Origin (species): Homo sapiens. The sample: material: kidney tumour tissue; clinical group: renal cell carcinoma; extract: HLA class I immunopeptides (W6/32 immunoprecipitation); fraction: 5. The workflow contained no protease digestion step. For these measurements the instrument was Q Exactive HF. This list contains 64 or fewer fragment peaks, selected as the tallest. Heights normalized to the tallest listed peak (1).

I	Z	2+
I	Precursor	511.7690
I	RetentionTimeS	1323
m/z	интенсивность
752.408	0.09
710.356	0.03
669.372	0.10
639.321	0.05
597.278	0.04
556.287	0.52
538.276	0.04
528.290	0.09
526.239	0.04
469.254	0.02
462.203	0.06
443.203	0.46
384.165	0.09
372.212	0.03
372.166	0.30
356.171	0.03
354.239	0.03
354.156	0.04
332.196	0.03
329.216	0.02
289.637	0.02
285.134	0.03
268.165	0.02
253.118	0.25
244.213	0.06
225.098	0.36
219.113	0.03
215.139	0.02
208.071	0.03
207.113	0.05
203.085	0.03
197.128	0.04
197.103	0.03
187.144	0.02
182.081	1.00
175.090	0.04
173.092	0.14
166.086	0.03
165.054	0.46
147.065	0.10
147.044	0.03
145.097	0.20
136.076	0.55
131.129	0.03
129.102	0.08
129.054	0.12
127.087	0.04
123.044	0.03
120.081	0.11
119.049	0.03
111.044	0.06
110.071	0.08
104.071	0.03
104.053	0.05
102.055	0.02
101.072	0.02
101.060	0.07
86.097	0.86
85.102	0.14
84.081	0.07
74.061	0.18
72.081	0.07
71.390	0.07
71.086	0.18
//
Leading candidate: SHFALITAY
Confidence in the match: 0.99
Elemental formula: C49H71N11O13
Explained intensity: 71%
Species: Homo sapiens
Residues whose order the peaks leave open: S1-H2
Annotated peaks: 182.081: y1+; 86.097: Imm-L/I; 136.076: Imm-Y; 556.287: b5+; 443.203: b4+; 225.098: b2+; 372.166: b3+; 253.118: y2+; 145.097: int(TA-CO); 74.061: Imm-T; 173.092: int(TA); 120.081: Imm-F; 669.372: b6+; 752.408: b7-H2O+; 528.290: a5+; 110.071: Imm-H; 538.276: b5-H2O+; 197.128: int(IT-H2O); 354.156: b3-H2O+; 285.134: int(HF); 332.196: int(FAL); 356.171: int(HFA); 197.103: a2+; 219.113: int(FA); 215.139: int(IT); 469.254: int(HFAL); 187.144: int(IT-CO)